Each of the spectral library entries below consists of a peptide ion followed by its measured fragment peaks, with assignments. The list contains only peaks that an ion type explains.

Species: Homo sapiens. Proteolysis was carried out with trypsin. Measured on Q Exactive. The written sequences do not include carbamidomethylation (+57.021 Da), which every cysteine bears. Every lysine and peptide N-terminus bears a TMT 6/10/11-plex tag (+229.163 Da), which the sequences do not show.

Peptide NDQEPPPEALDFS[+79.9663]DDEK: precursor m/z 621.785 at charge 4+
<pre>
120.081,55.7 "immonium F"
195.112,14.4 "internal PP"
199.107,24.9 "internal EP-28"
227.102,37.3 "internal EP"
230.170,70.5 "intact tag"
298.139,39.8 "internal PEA"
324.154,16.4 "internal EPP"
344.212,22.9 "b1"
376.275,100.0 "y1"
395.191,14.5 "internal PPEA"
421.208,7.9 "internal EPPP"
459.239,97.1 "b2"
487.307,16.0 "y2-18"
505.318,52.9 "y2"
526.251,9.5 "internal PEALD"
559.303,23.7 "a3"
587.298,69.3 "b3"
688.345,54.5 "a4"
716.340,94.6 "b4"
787.384,9.8 "y12-98^2+"
951.460,19.0 "y6-98"
1066.486,19.6 "y7-98"
</pre>
ID confidence: confident, 99%

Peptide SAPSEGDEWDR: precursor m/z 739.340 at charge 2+
<pre>
112.087,11.9 "immonium R-17"
158.092,22.1 "y1-17"
159.092,27.3 "immonium W"
175.119,90.0 "y1"
230.170,100.0 "intact tag"
245.077,6.7 "internal DE"
273.119,8.5 "y2-17"
289.207,18.4 "a1"
317.202,37.5 "b1"
360.243,20.0 "a2"
388.239,28.1 "b2"
476.226,15.4 "y3"
486.183,9.0 "internal PSEGD"
572.325,6.9 "b4"
605.268,39.0 "y4"
777.315,12.3 "y6"
873.414,22.3 "b7"
1002.458,7.7 "b8"
1090.442,16.7 "y9"
</pre>
ID confidence: confident, 99%